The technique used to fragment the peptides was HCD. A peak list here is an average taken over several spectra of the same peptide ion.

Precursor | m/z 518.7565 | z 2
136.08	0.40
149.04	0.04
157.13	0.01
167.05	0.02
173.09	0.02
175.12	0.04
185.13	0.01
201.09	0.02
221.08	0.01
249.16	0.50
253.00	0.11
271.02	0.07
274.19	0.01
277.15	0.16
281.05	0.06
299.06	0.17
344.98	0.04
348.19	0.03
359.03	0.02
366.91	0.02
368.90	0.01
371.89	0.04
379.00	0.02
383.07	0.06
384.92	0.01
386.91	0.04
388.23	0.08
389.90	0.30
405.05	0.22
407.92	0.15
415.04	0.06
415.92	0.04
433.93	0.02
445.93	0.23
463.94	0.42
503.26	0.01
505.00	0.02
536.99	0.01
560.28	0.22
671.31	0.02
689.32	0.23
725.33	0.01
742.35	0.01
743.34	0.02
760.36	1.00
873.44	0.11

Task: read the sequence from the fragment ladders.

For the precursor at m/z 518.7565 in charge state 2+, the neutral mass is 1035.498 Da.

Take water plus a proton (19.018) as the start and read the y series from the C-terminus:
y1 175.12: +156.10 = R
y2 274.19: +99.07 = V
y3 388.23: +114.04 = N
y4 503.26: +115.03 = D
y5 560.28: +57.02 = G
y6 689.32: +129.04 = E
y7 760.36: +71.04 = A
y8 873.44: +113.08 = L/I
Going from the last y ion to the whole peptide (MH+): 163.07 = Y

Starting from a proton (1.007), the b series reads from the N-terminus:
b2 277.15: +276.14 = a gap consistent with L/I + Y
b3 348.19: +71.04 = A

So the match is YLAEGDNVR, and its mass works out to 1035.499 Da. The mass differences alone cannot distinguish L from I.

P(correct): 0.99
Peaks accounted for:
175.12 y1
274.19 y2
388.23 y3
503.26 y4
560.28 y5
689.32 y6
760.36 y7
873.44 y8
277.15 b2
348.19 b3
671.31 y6-H2O
742.35 y7-H2O
743.34 y7-NH3
249.16 a2
157.13 int LA-CO
173.09 int AE-CO
185.13 int LA
201.09 int AE
136.08 Y immonium